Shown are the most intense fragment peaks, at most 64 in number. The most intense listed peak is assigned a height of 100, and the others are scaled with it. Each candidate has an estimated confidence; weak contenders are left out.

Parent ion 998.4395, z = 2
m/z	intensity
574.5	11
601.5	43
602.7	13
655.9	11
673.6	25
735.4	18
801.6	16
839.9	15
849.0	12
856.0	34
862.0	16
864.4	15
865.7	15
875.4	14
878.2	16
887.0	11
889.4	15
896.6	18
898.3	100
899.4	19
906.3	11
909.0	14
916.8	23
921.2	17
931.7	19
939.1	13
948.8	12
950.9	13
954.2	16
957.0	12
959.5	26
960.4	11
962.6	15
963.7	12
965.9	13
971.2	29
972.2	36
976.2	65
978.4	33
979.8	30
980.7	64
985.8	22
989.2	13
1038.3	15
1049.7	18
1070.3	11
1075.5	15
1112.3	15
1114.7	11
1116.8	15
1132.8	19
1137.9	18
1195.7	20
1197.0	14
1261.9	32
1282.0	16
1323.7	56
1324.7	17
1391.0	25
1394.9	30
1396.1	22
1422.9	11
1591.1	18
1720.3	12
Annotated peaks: y6 = 735.4 | y7 +E = 864.4 | y9 +W[+31.9898]L = 1195.7 | y10 +Q = 1323.7 | y11 +V = 1422.9 | b5 = 574.5 | b6 +V = 673.6 | b7 +Q = 801.6 | b9 +W[+31.9898]L = 1132.8 | b10 +E = 1261.9 | b11 +E = 1391.0 | b13 +AE = 1591.1 | b9-18 = 1114.7 | y10 M+1 = 1324.7
Likeliest peptide: SLEPFVQW[+31.9898]LEEAEEEE
Chance of being right: 0.40
Observed mass: 1994.864 Da

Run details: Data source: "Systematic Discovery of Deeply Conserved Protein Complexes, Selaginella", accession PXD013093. The sample was sourced from Selaginella moellendorffii. Recorded for this sample: run type: fraction series; material: green tissue; extract: native protein extract, size exclusion chromatography; fraction: SEC fraction 04. The protein sample was treated with trypsin for digestion. Source instrument: Orbitrap Fusion Lumos. Low-resolution MS/MS; allow 0.5 m/z on fragment masses.